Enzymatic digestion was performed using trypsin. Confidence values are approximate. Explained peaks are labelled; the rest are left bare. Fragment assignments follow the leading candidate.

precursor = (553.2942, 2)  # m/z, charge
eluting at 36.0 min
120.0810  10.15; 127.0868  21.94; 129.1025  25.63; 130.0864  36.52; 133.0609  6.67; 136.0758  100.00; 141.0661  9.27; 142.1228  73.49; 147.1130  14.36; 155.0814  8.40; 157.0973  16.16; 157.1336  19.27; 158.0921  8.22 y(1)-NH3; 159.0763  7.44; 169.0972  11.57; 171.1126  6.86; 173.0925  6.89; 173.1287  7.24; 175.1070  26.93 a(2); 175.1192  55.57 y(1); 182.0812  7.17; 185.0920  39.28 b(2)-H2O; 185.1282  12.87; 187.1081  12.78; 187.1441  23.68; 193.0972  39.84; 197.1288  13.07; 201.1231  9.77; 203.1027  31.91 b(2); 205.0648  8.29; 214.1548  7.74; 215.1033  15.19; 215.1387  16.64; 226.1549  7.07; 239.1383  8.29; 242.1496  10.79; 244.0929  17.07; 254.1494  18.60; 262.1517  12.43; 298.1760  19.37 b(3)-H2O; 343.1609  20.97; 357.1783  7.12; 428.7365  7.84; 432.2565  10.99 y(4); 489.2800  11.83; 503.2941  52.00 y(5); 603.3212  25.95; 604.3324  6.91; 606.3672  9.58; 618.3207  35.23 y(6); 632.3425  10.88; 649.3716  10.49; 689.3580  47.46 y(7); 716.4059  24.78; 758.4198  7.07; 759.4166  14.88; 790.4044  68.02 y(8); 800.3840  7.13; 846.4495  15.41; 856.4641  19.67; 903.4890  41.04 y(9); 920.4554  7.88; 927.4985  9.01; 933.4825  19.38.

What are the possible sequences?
{"TTLTADASAVR": "99%"}

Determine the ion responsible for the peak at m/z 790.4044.
The peak at m/z 790.4044 comes from y(8), that is, the last 8 residues (TADASAVR), charge 1+.